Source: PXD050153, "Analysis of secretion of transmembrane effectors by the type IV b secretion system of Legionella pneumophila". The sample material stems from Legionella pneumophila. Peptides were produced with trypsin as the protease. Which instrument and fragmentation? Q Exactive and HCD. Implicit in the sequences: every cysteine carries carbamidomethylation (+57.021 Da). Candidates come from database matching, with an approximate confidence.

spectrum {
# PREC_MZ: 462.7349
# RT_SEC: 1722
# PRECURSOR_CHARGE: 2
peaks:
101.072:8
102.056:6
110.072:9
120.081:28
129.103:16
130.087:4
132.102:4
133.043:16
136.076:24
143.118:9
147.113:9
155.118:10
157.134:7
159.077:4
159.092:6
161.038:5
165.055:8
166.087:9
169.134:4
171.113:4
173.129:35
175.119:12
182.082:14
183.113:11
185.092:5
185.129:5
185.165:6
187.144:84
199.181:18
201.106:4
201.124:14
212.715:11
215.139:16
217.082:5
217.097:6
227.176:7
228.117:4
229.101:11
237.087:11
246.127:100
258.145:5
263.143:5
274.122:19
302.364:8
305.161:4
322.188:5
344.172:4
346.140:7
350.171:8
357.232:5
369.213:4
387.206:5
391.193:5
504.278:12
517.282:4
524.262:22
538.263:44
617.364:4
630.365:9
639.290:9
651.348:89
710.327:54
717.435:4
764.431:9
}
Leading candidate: TLADYWR
Probability: 95%
Runners-up: none close
PTMs: none
Molecular formula: C43H61N11O12
Monoisotopic mass: 923.4501 Da
Precursor mass error: +5.5 ppm
Observed mass: 923.455 Da
Residues whose order the peaks leave open: T1-L2, Y5-W6
Annotated peaks:
187.144 a2
710.327 y5
136.076 Imm-Y
524.262 y3
215.139 b2
175.119 y1
639.290 y4
159.092 Imm-W
344.172 y2-17